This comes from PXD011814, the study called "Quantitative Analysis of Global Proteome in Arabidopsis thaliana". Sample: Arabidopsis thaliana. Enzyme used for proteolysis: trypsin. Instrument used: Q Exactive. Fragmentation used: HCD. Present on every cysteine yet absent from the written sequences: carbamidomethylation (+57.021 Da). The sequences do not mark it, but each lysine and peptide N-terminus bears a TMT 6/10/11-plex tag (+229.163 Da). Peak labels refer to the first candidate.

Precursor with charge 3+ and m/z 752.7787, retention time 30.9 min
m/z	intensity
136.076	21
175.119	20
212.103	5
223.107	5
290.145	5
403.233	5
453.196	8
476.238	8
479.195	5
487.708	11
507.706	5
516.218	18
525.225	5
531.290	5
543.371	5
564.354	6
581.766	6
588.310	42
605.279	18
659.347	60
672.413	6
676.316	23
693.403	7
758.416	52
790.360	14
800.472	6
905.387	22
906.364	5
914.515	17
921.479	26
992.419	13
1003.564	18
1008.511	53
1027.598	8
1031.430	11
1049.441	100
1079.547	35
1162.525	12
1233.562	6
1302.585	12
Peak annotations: y7 = 1003.56; b6 = 914.52; b7 = 1027.60; y4 = 693.40; y3 = 564.35; b4 = 672.41; b5 = 800.47; b3 = 543.37
Proposed peptide: LTVEQNIIIPNVETSK [very likely, 90%]
Mods: only the fixed ones
Elemental formula: C95[13C]8H176N22[15N]2O31
Precursor mass error: +0.0 ppm
Explained intensity: 11%
Bonds covered: 8 of 15
Observed mass: 2255.314 Da
Order not fixed by the main ion series: L1-V3, P10-V12, T14-K16